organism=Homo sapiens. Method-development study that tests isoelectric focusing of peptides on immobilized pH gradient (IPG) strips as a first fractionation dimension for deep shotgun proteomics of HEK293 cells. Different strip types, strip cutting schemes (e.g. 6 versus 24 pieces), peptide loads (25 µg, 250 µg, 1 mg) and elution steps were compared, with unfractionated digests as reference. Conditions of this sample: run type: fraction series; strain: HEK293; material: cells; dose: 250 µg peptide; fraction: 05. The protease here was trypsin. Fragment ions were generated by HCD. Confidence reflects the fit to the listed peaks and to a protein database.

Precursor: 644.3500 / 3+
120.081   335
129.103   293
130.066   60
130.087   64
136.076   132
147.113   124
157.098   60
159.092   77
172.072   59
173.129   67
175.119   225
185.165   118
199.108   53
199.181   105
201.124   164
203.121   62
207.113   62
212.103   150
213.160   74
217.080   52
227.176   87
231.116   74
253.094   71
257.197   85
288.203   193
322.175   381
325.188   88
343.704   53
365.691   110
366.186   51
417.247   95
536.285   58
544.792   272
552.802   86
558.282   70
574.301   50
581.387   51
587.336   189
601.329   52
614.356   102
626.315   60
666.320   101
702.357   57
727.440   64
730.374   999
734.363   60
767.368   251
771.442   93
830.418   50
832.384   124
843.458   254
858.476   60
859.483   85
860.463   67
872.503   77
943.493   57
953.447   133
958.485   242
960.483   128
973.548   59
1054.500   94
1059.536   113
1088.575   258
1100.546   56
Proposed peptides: {"KKPNISGFTDISPEELR": 0.90}
Elemental formula: C85H139N23O28; Intensity explained: 57%
Peaks accounted for: 175.12 [y1]; 288.20 [y2]; 417.25 [y3]; 322.18 [y5++]; 730.37 [y6]; 365.69 [y6++]; 843.46 [y7]; 958.49 [y8]; 1059.54 [y9]; 257.20 [b2]; 129.10 [b2++]; 872.50 [b8]; 973.55 [b9]; 1088.58 [b10]; 544.79 [b10++]; 601.33 [b11++]; 626.32 [y5-NH3]; 173.13 [internal IS-CO]; 201.12 [internal IS]; 212.10 [internal PN]; 217.08 [internal TD]; 325.19 [internal PNI]; 120.08 [F immonium]